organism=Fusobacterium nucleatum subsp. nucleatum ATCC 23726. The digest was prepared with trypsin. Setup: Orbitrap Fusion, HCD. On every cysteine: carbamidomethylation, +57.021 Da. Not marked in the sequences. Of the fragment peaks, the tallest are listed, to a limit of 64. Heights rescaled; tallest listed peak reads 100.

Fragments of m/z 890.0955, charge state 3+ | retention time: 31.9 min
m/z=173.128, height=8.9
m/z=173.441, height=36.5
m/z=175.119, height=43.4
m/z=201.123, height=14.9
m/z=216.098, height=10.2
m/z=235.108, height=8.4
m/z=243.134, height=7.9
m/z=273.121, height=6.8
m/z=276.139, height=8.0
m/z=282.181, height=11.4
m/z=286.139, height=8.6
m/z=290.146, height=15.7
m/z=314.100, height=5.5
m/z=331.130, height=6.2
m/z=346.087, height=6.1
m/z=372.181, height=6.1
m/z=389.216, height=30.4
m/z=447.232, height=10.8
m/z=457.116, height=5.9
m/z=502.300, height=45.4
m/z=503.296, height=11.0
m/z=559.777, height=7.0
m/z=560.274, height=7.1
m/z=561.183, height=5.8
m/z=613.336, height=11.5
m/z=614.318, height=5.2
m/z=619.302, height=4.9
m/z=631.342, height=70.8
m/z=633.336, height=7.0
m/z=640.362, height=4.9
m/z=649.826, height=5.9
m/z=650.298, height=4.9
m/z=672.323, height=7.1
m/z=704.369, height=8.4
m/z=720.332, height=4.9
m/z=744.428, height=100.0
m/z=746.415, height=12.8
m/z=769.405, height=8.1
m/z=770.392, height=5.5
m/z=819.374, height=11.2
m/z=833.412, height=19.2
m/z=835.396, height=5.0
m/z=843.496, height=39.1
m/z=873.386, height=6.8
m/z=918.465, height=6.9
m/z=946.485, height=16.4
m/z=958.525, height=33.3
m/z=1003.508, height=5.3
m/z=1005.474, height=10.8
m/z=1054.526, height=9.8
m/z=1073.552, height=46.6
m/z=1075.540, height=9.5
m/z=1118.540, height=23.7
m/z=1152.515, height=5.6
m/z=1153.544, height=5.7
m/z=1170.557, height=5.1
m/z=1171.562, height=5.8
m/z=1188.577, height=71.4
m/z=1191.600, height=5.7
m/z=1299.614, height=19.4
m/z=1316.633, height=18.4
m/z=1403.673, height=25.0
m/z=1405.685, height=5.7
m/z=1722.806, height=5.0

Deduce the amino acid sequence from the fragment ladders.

Charge 3+ and m/z 890.0955 put the neutral mass of the precursor at 2667.265 Da.

Reading from the C-terminal end, the y series starts at water plus a proton (19.018):
y1 175.119: +156.101 = R
y2 290.146: +115.027 = D
y3 389.216: +99.070 = V
y4 502.300: +113.084 = L/I
y5 631.342: +129.042 = E
y6 744.428: +113.086 = L/I
y7 843.496: +99.068 = V
y8 958.525: +115.029 = D
y9 1073.552: +115.027 = D
y10 1188.577: +115.025 = D
y11 1316.633: +128.056 = Q
y12 1403.673: +87.040 = S
y? 1722.806: +319.133 = an unassigned stretch
From the final y ion to the whole peptide (MH+): 945.47 = an unassigned stretch

b series | from N-terminus | start H+ (1.007):
b2 201.123: +200.116 = possibly L/I + S, or T + V
b4 447.232: +246.109 = possibly M(+15.99) + V
b6 704.369: +257.137 = possibly E + K, or R + T
b7 833.412: +129.043 = E
b8 946.485: +113.073 = L/I
b9 1003.508: +57.023 = G
b10 1118.540: +115.032 = D

Joining the ladders at b 1118.540 and y 1403.673: 147.07 = F

Reading, N- to C-terminus: (200.116 Da)(246.109 Da)(257.137 Da)ELGDFSQDDDVLELVDR (unresolved stretches are given as masses). Leu and Ile weigh the same, so both are written L.

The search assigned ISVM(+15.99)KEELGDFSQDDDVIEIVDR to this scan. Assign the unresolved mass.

The gap of 200.116 is IS, calculated 200.116.
The gap of 246.109 is VM(+15.99), calculated 246.104.
The gap of 257.137 is KE, calculated 257.138.
Total: 2667.259 Da calculated, 2667.265 Da from the precursor.

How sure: near certain
Fragment ions: 175.119 y1; 290.146 y2; 389.216 y3; 502.300 y4; 631.342 y5; 744.428 y6; 843.496 y7; 958.525 y8; 1073.552 y9; 1188.577 y10; 1316.633 y11; 1403.673 y12; 1722.806 y15; 201.123 b2; 447.232 b4; 704.369 b6; 833.412 b7; 946.485 b8; 1003.508 b9; 1118.540 b10; 559.777 b10++; 273.121 y2-NH3; 613.336 y5-H2O; 614.318 y5-NH3; 1170.557 y10-H2O; 1171.562 y10-NH3; 1299.614 y11-NH3; 649.826 y11-H2O++; 282.181 b3-H2O; 173.128 a2; 216.098 int. SQ; 235.108 int. FS; 243.134 int. EL; 276.139 int. M(+15.99)K; 286.139 int. LGD; 346.087 int. DDD; 560.274 b10++ M+1